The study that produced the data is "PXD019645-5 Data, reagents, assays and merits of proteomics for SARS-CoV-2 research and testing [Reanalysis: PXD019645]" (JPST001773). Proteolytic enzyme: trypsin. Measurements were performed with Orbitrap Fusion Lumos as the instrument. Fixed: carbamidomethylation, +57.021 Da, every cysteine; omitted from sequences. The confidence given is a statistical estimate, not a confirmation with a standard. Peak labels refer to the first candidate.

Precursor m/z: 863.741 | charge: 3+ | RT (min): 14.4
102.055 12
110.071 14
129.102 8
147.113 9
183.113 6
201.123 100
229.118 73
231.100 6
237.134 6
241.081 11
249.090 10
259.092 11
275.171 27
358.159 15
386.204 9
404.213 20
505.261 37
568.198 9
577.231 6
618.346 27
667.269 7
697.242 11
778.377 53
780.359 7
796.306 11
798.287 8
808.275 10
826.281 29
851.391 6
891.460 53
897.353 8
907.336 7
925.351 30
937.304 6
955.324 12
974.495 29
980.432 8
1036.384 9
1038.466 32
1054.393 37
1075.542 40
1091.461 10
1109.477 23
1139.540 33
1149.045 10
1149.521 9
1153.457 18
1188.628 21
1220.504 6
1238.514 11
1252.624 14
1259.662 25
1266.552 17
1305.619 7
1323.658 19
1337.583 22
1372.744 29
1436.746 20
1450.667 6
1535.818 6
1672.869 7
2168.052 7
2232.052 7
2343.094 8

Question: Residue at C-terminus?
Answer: It is lysine (K).

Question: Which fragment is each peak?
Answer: 147.11 -> y1 | 275.17 -> y3 | 404.21 -> y4 | 505.26 -> y5 | 618.35 -> y6 | 778.38 -> y7 | 891.46 -> y8 | 1139.54 -> y10 | 1252.62 -> y11 | 1323.66 -> y12 | 1436.75 -> y13 | 1535.82 -> y14 | 1672.87 -> y15 | 2232.05 -> y20 | 229.12 -> b2 | 358.16 -> b3 | 1054.39 -> b9 | 1153.46 -> b10 | 577.23 -> b10 2+ | 1266.55 -> b11 | 1337.58 -> b12 | 1450.67 -> b13 | 129.10 -> y1-H2O | 386.20 -> y4-H2O | 974.50 -> y9-CH4SO | 1075.54 -> y10-CH4SO | 1188.63 -> y11-CH4SO | 1259.66 -> y12-CH4SO | 1372.74 -> y13-CH4SO | 2168.05 -> y20-CH4SO | 2343.09 -> y21-H2O | 1036.38 -> b9-H2O | 201.12 -> a2 | 237.13 -> internal-HV | 241.08 -> internal-EE-H2O | 249.09 -> internal-TM[Oxidation] | 259.09 -> internal-EE | 102.06 -> imm. E | 110.07 -> imm. H

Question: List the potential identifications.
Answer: VEEEDDAEHVLALTM[Oxidation]LCLTEGAK
Certainty: 99%
Runners-up: none

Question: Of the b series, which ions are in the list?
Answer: b2, b3, b9, b10, b11, b12 and b13.